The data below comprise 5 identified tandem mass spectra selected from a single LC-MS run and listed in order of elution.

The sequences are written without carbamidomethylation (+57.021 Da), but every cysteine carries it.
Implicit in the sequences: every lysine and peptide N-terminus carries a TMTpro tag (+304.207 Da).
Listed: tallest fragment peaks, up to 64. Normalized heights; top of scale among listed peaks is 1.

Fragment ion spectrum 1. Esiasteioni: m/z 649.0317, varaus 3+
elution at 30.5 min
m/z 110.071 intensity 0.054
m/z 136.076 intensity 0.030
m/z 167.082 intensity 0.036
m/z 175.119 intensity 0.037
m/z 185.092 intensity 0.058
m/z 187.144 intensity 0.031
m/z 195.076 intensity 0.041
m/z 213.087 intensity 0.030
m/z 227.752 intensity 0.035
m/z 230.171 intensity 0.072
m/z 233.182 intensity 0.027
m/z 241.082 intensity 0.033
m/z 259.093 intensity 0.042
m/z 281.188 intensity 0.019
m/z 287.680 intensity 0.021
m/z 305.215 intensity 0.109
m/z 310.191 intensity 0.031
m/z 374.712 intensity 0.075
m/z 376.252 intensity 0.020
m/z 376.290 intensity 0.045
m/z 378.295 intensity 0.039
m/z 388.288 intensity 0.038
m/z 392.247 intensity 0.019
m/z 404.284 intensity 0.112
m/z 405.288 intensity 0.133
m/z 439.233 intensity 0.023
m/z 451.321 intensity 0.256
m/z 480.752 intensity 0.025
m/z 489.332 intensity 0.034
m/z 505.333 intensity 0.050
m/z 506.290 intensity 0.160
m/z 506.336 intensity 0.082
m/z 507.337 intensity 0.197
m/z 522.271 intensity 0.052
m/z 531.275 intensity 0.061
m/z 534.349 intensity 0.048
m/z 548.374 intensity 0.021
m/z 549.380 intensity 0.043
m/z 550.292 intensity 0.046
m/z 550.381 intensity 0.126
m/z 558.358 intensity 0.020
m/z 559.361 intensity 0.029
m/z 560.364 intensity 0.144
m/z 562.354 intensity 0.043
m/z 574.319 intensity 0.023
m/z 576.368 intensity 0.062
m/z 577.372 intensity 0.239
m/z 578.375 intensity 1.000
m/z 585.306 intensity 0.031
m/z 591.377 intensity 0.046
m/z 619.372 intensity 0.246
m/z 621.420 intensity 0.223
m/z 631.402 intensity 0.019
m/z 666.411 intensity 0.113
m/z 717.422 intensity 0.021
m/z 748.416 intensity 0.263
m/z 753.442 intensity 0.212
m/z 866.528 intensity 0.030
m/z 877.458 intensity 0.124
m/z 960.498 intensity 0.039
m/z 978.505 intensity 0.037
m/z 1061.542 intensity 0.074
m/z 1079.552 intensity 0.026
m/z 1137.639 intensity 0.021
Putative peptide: SNIEETTISSQK
Chance of being right: 0.99
Precursor error: +3.7 ppm
Intensity explained: 33%
Fragment ions: 305.215 (cleaved tag) | 392.247 (b1+) | 451.321 (y1+) | 506.290 (b2+) | 562.354 (y2-NH3+) | 591.377 (a3+) | 619.372 (b3+) | 666.411 (y3+) | 748.416 (b4+) | 753.442 (y4+) | 866.528 (y5+) | 877.458 (b5+) | 960.498 (b6-H2O+) | 978.505 (b6+) | 1061.542 (b7-H2O+) | 1079.552 (b7+)

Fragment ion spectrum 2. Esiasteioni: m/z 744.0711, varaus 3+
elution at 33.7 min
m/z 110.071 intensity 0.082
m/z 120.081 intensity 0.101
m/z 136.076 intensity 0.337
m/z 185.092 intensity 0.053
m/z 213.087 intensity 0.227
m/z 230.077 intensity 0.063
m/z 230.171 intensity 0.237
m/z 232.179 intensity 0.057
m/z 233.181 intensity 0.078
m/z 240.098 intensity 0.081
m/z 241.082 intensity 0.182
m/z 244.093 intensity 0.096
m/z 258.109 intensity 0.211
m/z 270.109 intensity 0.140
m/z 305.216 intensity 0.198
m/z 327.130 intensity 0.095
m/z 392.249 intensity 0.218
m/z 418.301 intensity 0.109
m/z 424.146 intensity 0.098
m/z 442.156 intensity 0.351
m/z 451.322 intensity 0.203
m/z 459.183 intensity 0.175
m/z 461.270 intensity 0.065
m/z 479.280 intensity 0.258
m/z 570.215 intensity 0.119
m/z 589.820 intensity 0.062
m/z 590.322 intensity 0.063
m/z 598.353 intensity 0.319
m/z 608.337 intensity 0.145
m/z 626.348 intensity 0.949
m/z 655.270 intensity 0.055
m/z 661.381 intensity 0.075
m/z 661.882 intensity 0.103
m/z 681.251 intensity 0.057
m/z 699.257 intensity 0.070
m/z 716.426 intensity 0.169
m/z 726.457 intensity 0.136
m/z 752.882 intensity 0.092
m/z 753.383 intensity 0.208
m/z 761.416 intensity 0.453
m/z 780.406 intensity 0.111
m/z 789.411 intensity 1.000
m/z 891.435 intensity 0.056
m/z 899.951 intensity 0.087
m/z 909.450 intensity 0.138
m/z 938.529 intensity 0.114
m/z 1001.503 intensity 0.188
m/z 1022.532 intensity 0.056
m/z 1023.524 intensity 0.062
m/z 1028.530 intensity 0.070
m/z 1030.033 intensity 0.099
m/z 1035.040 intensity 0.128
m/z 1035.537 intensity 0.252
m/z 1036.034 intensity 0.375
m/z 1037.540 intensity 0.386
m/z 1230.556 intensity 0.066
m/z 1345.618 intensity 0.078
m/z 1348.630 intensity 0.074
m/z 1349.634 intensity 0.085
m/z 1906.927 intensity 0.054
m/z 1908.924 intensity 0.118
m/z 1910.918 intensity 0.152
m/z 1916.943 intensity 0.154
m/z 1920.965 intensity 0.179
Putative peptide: SASTEELRNPDFQK
Chance of being right: 0.85
Precursor error: +1.3 ppm
Intensity explained: 18%
Fragment ions: 120.081 (Imm-F) | 305.216 (cleaved tag) | 392.249 (b1+) | 451.322 (y1+) | 589.820 (b8++) | 590.322 (b8++ iso1) | 661.381 (y8++) | 661.882 (y8++ iso1) | 726.457 (y3+) | 752.882 (b11++) | 780.406 (b5+) | 891.435 (b6-H2O+) | 909.450 (b6+) | 938.529 (y5+) | 1022.532 (b7+) | 1035.537 (y6-NH3+)

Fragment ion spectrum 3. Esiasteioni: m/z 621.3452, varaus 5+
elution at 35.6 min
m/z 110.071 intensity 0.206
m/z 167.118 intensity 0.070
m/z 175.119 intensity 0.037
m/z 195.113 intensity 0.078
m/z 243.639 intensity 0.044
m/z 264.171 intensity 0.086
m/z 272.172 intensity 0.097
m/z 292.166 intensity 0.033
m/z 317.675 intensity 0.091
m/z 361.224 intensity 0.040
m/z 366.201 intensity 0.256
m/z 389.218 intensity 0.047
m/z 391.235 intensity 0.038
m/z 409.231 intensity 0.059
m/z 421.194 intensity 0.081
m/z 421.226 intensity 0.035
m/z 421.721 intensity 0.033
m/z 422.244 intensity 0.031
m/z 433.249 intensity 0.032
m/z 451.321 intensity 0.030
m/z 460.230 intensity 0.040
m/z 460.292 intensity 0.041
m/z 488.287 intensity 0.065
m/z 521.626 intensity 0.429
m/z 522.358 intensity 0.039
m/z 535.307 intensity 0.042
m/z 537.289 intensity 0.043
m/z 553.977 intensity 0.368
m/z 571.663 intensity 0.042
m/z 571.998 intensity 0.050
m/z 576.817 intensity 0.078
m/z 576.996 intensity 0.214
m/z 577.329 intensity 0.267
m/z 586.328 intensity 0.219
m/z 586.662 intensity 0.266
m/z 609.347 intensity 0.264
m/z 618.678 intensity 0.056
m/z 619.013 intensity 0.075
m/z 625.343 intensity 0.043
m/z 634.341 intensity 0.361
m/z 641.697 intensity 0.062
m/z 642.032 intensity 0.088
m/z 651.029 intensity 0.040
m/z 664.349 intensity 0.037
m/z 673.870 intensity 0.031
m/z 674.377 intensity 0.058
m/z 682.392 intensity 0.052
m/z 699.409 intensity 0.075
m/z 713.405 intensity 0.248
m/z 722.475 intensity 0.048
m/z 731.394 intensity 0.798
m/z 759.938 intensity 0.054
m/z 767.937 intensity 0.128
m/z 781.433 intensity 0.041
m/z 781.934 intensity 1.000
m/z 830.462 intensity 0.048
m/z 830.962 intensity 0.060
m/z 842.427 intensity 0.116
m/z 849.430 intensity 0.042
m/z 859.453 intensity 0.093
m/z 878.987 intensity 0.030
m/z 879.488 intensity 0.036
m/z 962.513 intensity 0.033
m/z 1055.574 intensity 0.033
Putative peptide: TEEQGIPRPLHPPPPPPVQPPQHPR
Chance of being right: 0.99
Precursor error: +1.6 ppm
Intensity explained: 75%
Fragment ions: 110.071 (Imm-H) | 167.118 (int(PP-CO)) | 175.119 (y1+) | 195.113 (int(PP)) | 272.172 (y2+) | 292.166 (int(PPP)) | 317.675 (y5++) | 366.201 (y6++) | 389.218 (int(PPPP)) | 391.235 (int(PPPV)) | 409.231 (y3+) | 421.721 (y7-NH3++) | 460.230 (int(PPQH)) | 488.287 (int(PPPPV)) | 521.626 (b11+++) | 535.307 (b2+) | 537.289 (y4+) | 553.977 (b12+++) | 576.817 (y10++) | 586.328 (b13+++) | 586.662 (b13+++ iso1) | 618.678 (b14+++) | 619.013 (b14+++ iso1) | 625.343 (y11++) | 634.341 (y5+) | 651.029 (b15+++) | 664.349 (b3+) | 673.870 (y12++) | 713.405 (b10++) | 731.394 (y6+) | 781.934 (b11++) | 830.462 (b12++) | 830.962 (b12++ iso1) | 842.427 (y7-NH3+) | 849.430 (b5+) | 859.453 (y7+) | 878.987 (b13++) | 879.488 (b13++ iso1) | 962.513 (b6+) | 1055.574 (y9+)

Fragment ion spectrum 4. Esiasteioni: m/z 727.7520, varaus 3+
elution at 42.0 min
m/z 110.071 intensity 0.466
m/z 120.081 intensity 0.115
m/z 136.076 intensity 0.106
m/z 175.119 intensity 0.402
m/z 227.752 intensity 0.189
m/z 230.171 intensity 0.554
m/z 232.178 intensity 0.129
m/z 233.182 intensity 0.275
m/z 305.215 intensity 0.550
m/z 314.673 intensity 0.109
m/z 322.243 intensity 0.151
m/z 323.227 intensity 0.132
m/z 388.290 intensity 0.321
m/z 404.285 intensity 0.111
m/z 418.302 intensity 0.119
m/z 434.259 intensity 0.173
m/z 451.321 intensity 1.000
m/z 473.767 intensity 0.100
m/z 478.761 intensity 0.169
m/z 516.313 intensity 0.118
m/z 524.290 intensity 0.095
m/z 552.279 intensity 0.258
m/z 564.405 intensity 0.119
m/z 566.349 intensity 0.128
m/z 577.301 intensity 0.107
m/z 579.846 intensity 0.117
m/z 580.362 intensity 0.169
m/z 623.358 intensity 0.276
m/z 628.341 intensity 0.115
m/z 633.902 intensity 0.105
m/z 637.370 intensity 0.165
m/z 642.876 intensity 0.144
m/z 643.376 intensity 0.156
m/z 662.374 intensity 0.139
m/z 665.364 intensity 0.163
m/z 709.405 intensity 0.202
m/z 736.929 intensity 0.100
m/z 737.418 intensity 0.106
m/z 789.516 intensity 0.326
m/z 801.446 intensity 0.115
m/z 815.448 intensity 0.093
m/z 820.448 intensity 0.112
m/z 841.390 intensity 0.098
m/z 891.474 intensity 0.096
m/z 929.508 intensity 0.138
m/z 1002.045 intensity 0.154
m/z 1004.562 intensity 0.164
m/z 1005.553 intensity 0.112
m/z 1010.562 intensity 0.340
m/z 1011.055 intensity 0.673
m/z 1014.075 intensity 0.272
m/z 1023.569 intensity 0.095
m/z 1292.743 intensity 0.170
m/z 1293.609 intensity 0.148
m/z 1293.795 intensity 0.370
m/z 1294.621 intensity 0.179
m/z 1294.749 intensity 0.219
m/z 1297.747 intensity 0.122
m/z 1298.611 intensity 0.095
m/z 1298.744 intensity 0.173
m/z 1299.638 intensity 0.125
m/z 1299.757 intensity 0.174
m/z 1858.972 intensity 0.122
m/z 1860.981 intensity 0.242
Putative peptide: ELRDQIVSVQEEK
Chance of being right: 0.98
Precursor error: +2.0 ppm
Intensity explained: 25%
Fragment ions: 305.215 (cleaved tag) | 434.259 (b1+) | 451.321 (y1+) | 473.767 (b5++) | 579.846 (b7++) | 580.362 (y2+) | 623.358 (b8++) | 709.405 (y3+) | 736.929 (b10++) | 801.446 (b11++) | 820.448 (y4-NH3+) | 929.508 (b5-NH3+) | 1005.553 (y6-H2O+) | 1023.569 (y6+)

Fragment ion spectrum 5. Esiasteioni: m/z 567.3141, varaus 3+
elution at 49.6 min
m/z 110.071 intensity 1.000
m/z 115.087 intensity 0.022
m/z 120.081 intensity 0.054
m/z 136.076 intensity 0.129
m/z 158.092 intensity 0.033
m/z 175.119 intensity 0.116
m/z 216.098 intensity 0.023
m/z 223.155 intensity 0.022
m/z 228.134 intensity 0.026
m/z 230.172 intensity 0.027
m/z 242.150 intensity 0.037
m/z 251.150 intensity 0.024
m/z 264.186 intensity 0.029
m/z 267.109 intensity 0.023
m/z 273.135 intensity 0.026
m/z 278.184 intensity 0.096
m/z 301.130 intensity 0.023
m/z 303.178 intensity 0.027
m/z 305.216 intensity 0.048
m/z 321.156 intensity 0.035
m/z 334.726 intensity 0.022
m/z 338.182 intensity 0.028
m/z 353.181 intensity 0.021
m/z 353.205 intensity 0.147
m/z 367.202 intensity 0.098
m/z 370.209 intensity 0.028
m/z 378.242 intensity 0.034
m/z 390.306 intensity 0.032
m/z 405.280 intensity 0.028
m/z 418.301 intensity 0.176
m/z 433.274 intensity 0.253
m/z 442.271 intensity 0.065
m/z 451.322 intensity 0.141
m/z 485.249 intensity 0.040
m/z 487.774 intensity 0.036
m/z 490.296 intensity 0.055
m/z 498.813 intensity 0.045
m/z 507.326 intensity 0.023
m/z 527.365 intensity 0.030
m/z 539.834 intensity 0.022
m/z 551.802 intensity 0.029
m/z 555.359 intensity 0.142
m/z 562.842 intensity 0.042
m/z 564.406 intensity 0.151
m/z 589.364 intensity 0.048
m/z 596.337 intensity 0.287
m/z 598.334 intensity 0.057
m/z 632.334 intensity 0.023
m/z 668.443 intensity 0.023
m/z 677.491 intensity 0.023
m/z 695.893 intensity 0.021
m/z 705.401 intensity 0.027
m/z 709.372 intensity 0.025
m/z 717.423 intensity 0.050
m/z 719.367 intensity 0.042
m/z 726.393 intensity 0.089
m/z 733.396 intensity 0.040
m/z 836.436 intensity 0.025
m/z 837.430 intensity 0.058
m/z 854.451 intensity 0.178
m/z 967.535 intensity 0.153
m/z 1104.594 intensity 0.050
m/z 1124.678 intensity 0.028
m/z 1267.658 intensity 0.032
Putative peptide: QYHLQQLFYR
Chance of being right: 0.99
Precursor error: +2.2 ppm
Intensity explained: 64%
Fragment ions: 110.071 (Imm-H) | 120.081 (Imm-F) | 136.076 (Imm-Y) | 158.092 (y1-NH3+) | 175.119 (y1+) | 223.155 (int(HL-CO)) | 242.150 (int(LQ)) | 251.150 (int(HL)) | 273.135 (int(YH-CO)) | 301.130 (int(YH)) | 305.216 (cleaved tag) | 321.156 (y2-NH3+) | 338.182 (y2+) | 367.202 (b3++) | 370.209 (int(LQQ)) | 405.280 (a1+) | 433.274 (b1+) | 485.249 (y3+) | 487.774 (b5++) | 551.802 (b6++) | 596.337 (b2+) | 598.334 (y4+) | 705.401 (a3+) | 709.372 (y5-NH3+) | 726.393 (y5+) | 733.396 (b3+) | 837.430 (y6-NH3+) | 854.451 (y6+) | 967.535 (y7+) | 1104.594 (y8+) | 1267.658 (y9+)

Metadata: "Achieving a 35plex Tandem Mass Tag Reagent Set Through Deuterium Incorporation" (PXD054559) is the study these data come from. The sample comes from Homo sapiens. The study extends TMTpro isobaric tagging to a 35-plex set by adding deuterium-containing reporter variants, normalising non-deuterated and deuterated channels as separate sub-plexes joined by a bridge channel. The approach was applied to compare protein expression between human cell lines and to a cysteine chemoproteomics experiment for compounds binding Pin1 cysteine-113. Recorded for this sample: material: cells. Digestion enzyme: trypsin. Dissociation method: HCD.